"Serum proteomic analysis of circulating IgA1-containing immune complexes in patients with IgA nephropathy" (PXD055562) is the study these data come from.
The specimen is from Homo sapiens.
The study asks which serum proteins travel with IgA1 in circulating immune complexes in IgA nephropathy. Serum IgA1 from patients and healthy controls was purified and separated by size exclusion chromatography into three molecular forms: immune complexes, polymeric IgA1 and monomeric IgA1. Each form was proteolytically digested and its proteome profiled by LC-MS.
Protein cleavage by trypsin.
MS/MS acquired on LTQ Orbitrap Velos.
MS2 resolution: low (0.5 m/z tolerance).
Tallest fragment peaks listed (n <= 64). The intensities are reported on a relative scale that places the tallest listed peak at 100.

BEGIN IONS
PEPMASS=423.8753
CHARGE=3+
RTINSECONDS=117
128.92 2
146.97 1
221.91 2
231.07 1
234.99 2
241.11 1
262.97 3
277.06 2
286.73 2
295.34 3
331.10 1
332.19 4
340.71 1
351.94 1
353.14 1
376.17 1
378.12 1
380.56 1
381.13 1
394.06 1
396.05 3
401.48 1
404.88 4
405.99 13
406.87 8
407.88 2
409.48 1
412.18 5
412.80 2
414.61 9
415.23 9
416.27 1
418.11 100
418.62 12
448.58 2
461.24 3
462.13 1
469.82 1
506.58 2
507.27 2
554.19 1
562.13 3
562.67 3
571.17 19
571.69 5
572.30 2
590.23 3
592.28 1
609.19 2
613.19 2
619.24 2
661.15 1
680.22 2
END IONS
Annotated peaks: 461.24: b4+; 571.17: y9++; 590.23: b5+
Top hit: EAFLEFDKDR
ID confidence: probable, 90%
PTMs: none
Matched intensity: 10%
Bond coverage: 3 of 9
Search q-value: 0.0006
Source protein: Calcium-binding protein 5 (CABP5, Q9NP86)
Residues: 35-44
Organism: Homo sapiens
Measured neutral mass: 1268.604 Da
Residues whose order the peaks leave open: A2-L4, F6-R10